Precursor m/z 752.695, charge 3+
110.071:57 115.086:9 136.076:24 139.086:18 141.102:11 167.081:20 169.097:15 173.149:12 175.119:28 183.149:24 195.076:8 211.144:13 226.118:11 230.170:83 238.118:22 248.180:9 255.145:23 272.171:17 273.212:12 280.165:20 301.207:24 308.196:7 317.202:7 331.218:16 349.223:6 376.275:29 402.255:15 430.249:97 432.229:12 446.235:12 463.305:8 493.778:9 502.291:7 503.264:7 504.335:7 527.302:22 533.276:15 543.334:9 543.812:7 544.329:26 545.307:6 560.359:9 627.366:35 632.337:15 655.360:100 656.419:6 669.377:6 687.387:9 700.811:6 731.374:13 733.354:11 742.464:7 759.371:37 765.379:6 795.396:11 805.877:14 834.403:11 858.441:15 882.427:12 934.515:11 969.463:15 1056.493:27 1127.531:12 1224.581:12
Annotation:
mz,ion
175.119,y(1) +R
272.171,y(2) +P
446.235,y(4) +SS
545.307,y(5) +V
632.337,y(6) +S
795.396,y(7) +Y
882.427,y(8) +S
969.463,y(9) +S
1056.493,y(10) +S
1127.531,y(11) +A
1224.581,y(12) +P
301.207,b(1) +[TMT6plex]-A
430.249,b(2) +E
527.302,b(3) +P
655.360,b(4) +Q
255.145,y(2)-NH3
934.515,b(7)-H3PO4
273.212,a(1)
402.255,a(2)
627.366,a(4)
141.102,int. PA-CO
169.097,int. PA
183.149,int. PL-CO
211.144,int. PL
226.118,int. PQ
136.076,imm. Y
230.170,whole tag
Candidate peptides: {"[TMT6plex]-AEPQPLS[Phospho]PASSSYSVSSPR": 0.99}
PTMs: a TMT 6/10/11-plex tag on the N-terminus and phosphorylation on S7
Calculated monoisotopic mass: 2255.0674 Da
Backbone bonds with an ion: 15 of 18
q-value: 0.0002
Source protein: Cyclic AMP-dependent transcription factor ATF-6 alpha (ATF6, P18850)
Location: 88-106
Taxon: Homo sapiens
Neutral mass: 2255.063 Da

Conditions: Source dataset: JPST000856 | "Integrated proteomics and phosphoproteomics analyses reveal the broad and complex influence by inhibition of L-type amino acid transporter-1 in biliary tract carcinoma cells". Biological source: Homo sapiens. Experimental condition: strain: HuCCT1; material: biliary tract cancer cells; extract: IMAC phosphopeptide enrichment. The protein sample was treated with trypsin for digestion. The instrument used was Q Exactive.